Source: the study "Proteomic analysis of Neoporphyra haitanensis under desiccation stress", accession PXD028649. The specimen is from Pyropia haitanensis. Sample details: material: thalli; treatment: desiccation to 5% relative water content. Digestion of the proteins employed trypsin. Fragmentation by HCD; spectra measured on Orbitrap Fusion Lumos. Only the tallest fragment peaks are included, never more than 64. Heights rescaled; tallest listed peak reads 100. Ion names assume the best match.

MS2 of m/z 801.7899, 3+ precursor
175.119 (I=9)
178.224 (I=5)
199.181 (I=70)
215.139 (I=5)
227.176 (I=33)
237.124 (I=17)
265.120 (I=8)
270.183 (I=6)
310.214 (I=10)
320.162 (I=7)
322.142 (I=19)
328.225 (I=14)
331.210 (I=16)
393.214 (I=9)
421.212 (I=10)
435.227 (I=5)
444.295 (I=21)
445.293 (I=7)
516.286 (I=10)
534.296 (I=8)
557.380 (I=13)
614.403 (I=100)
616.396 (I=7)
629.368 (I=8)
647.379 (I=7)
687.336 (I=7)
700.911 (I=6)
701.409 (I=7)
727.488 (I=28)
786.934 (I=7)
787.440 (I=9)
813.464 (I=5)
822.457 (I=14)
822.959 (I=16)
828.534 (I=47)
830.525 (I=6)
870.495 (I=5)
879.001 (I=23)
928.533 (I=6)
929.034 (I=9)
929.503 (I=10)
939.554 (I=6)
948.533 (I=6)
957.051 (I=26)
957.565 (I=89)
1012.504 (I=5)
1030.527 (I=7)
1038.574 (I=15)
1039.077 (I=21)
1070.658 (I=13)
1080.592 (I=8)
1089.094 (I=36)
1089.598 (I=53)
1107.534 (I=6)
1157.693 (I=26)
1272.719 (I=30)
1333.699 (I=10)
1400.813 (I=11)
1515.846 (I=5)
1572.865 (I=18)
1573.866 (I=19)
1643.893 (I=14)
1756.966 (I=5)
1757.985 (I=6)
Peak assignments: 175.119: y1; 331.210: y3; 444.295: y4; 557.380: y5; 614.403: y6; 727.488: y7; 828.534: y8; 957.565: y9; 1070.658: y10; 1157.693: y11; 1272.719: y12; 1400.813: y13; 700.911: y13++; 1515.846: y14; 1572.865: y15; 786.934: y15++; 1643.893: y16; 822.457: y16++; 1756.966: y17; 879.001: y17++; 928.533: y18++; 957.051: y19++; 1038.574: y20++; 1089.094: y21++; 227.176: b2; 328.225: b3; 647.379: b6; 1333.699: b13; 939.554: y9-H2O; 948.533: y19-NH3++; 1080.592: y21-NH3++; 310.214: b3-H2O; 629.368: b6-H2O; 199.181: a2; 215.139: int(IT); 237.124: int(TY-CO); 265.120: int(TY); 270.183: int(GVL); 320.162: int(YGV); 322.142: int(TYG); 421.212: int(TYGV); 435.227: int(ITYG); 701.409: y13++ iso1; 787.440: y15++ iso1; 822.959: y16++ iso1; 929.034: y18++ iso1; 1039.077: y20++ iso1; 1089.598: y21++ iso1; 1573.866: y15 iso1
Rank 1: LITYGVLAGDKDSIETIGIIGVR
Certainty: high, 99%
Alternative assignments: nothing close
Chemical formula: C108H183N27O34
Monoisotopic mass: 2402.3421 Da
Precursor mass error: +2.4 ppm
Intensity explained: 90%
Bond coverage: 20 of 22
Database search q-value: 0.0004
Neutral mass: 2402.348 Da
Order not fixed by the main ion series: G21-V22